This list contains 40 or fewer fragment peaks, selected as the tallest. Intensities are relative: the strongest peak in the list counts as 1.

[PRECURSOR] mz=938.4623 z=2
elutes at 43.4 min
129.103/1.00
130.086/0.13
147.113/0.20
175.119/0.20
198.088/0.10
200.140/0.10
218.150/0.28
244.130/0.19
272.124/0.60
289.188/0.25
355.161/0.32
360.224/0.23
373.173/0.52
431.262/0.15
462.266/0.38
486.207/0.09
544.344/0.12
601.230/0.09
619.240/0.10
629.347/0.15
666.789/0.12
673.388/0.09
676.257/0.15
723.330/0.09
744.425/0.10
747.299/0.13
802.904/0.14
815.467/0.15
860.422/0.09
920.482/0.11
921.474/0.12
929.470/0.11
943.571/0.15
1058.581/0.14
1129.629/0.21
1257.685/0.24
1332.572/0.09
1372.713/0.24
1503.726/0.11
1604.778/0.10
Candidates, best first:
  [Carbamidomethyl]-VDTMDGAADKAAELAAAAK, probability 90%
Monoisotopic mass: 1874.9044 Da | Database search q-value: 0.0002 | Protein's organism: Streptomyces peucetius | Neutral mass: 1874.910 Da
Labelled peaks:
129.103/1.00 a1
130.086/0.13 y1-17
147.113/0.20 y1
175.119/0.20 unassigned
198.088/0.10 unassigned
200.140/0.10 y2-18
218.150/0.28 y2
244.130/0.19 a2
272.124/0.60 b2
289.188/0.25 y3
355.161/0.32 b3-18
360.224/0.23 y4
373.173/0.52 b3
431.262/0.15 y5
462.266/0.38 unassigned
486.207/0.09 b4-18
544.344/0.12 y6
601.230/0.09 b5-18
619.240/0.10 b5
629.347/0.15 y14^2
666.789/0.12 b13^2
673.388/0.09 y7
676.257/0.15 b6
723.330/0.09 b14^2
744.425/0.10 y8
747.299/0.13 b7
802.904/0.14 y17^2
815.467/0.15 y9
860.422/0.09 y18^2
920.482/0.11 unassigned
921.474/0.12 unassigned
929.470/0.11 prec-18^2
943.571/0.15 y10
1058.581/0.14 y11
1129.629/0.21 y12
1257.685/0.24 y14
1332.572/0.09 b13
1372.713/0.24 y15
1503.726/0.11 y16
1604.778/0.10 y17

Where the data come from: This one is from Streptomyces peucetius subsp. caesius. Proteins were proteolysed with trypsin. How were the spectra acquired? On Q Exactive HF, using HCD.